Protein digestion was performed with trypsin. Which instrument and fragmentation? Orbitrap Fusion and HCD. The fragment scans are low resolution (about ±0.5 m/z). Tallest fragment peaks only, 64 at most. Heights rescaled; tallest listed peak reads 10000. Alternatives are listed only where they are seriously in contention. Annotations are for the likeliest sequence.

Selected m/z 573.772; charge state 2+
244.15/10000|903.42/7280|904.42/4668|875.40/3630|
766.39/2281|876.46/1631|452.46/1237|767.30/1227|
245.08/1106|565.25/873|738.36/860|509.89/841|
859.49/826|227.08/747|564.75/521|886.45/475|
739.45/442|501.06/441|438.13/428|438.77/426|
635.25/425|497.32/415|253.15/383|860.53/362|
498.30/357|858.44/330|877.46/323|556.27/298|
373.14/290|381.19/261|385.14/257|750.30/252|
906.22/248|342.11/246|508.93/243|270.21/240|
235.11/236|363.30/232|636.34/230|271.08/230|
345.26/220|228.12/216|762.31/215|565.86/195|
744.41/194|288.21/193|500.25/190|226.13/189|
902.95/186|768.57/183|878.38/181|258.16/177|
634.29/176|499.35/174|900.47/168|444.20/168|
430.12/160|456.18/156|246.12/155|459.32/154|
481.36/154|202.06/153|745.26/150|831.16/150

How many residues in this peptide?
Number of residues: 9.

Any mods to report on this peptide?
No, there is none to report.

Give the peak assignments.
y2-NH3 227.08
y2 244.15
b2-NH3 253.15
b2 270.21
y3-H2O 363.30
y3 381.19
b3 385.14
b7++ 452.46
parent-H2O++ 564.75
b5 635.25
b5 isotope 636.34
a6 738.36
y6 762.31
b6 766.39
b6 isotope 767.30
y7-H2O 859.49
y7-H2O isotope 860.53
b7-NH3 886.45
b7 903.42
b7 isotope 904.42

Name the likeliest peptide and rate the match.
IRDSYMHPQ
Conf.: 99%

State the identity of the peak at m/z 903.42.
What appears at m/z 903.42 is b7, namely the first 7 residues (IRDSYMH), charge 1+.

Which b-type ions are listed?
b2, b3, b5, b6 and b7.

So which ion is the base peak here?
The peak at m/z 244.15 is y2: the last 2 residues (PQ), charge 1+.